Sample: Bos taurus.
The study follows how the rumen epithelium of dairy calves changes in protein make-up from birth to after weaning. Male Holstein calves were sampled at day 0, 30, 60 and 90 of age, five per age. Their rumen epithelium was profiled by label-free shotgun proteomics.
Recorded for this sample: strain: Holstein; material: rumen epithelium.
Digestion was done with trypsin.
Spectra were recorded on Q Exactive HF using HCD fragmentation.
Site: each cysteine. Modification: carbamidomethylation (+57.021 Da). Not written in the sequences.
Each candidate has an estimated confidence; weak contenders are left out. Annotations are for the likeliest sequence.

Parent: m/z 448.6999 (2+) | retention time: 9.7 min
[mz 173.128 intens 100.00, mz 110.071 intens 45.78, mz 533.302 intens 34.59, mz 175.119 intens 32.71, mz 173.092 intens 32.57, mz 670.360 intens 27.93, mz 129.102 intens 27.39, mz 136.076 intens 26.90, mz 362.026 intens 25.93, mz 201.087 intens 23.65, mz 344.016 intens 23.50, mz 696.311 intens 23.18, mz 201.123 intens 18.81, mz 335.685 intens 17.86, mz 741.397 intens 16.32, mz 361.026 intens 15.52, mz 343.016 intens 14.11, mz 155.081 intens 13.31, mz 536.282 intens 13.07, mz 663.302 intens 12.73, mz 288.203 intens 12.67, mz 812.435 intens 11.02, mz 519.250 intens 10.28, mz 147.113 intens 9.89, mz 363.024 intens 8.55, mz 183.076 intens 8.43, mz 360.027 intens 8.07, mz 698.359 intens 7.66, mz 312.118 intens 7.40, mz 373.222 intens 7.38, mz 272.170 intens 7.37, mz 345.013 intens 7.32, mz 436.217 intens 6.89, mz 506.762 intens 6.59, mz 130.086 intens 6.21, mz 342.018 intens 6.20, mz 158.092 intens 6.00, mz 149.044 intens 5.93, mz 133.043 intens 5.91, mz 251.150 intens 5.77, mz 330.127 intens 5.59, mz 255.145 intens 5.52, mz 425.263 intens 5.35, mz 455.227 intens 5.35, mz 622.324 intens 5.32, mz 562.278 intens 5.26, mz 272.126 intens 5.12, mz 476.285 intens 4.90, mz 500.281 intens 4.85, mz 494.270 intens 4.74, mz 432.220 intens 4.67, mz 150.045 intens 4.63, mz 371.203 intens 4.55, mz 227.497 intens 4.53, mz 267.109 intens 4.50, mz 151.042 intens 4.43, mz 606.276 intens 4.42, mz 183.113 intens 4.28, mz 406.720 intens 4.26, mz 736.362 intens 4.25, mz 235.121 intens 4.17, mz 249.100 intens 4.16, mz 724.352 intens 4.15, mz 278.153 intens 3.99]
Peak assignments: 175.119 y1 +R, 272.170 y2 +P, 373.222 y3 +T, 536.282 y4 +Y, 696.311 y5 +C, 201.087 b2 +AE, 158.092 y1-NH3, 255.145 y2-NH3, 519.250 y4-NH3, 183.076 b2-H2O, 173.092 a2, 133.043 C(cam) immonium, 136.076 Y immonium
Call: AECYTPR (0.99)
Formula: C37H57N11O13S
Matched intensity: 25%
Neutral mass: 895.385 Da
Order not fixed by the main ion series: A1-E2